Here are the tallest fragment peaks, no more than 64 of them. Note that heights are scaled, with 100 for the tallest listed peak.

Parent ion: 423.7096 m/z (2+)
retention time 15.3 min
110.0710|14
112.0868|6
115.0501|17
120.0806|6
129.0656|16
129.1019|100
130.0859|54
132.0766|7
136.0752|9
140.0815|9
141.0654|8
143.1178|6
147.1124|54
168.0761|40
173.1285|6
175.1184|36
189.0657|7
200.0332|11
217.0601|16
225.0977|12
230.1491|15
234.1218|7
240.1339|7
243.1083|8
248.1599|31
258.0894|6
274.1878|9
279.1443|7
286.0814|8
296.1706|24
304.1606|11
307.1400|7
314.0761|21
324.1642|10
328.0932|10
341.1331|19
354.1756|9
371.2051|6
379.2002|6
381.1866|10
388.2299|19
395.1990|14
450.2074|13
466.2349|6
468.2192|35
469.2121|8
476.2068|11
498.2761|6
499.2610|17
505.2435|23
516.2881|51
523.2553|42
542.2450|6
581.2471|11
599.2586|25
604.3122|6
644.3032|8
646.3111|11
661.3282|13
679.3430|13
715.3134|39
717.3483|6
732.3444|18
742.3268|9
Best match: QFEGHTK (75%)
Precursor neutral mass: 845.405 Da
Assignments: imm(H) 110.0710, imm(F) 120.0806, y1-H2O 129.1019, y1-NH3 130.0859, y1 147.1124, y2-H2O 230.1491, y2 248.1599, b5-H2O 581.2471, b5 599.2586

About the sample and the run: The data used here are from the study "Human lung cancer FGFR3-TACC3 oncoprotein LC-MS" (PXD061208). Organism: Homo sapiens. The sample: strain: A549; material: cell lysate immunoprecipitate; genotype: FGFR3 overexpression; extract: anti-FLAG immunoprecipitation. Digested with trypsin. The measurements used Orbitrap Exploris 480 as the mass spectrometer and HCD for fragmentation.